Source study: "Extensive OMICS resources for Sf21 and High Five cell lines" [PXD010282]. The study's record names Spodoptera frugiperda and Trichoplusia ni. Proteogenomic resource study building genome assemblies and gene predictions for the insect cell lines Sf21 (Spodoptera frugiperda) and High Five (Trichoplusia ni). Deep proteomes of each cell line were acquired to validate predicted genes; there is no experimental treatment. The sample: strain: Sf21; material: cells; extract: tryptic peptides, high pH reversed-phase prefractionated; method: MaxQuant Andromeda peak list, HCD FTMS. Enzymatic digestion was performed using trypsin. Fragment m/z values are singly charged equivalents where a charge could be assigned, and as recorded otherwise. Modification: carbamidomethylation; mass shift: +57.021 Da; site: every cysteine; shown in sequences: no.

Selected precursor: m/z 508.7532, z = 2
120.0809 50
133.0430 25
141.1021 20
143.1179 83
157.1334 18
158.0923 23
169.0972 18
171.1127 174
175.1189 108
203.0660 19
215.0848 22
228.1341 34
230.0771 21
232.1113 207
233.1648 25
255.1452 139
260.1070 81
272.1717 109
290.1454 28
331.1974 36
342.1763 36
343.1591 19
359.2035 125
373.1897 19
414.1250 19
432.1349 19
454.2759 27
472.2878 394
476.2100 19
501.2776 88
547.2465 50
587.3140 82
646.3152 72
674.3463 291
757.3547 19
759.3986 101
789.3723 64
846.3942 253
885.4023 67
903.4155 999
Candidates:
1. IGGDSDLSPR [very high]
Calculated monoisotopic mass: 1015.4934 Da | Cleavages seen: 9 of 9 | Taxon: Spodoptera frugiperda | Precursor neutral mass: 1015.492 Da
Annotated peaks: {"143.1179": "a2", "158.0923": "y1-NH3", "171.1127": "b2", "175.1189": "y1", "203.0660": "DS internal", "228.1341": "b3", "230.0771": "GGD internal", "255.1452": "y2-NH3", "272.1717": "y2", "342.1763": "y3-NH3", "343.1591": "b4", "359.2035": "y3", "454.2759": "y4-H2O", "472.2878": "y4", "587.3140": "y5", "674.3463": "y6", "789.3723": "y7", "846.3942": "y8", "885.4023": "y9-H2O", "903.4155": "y9"}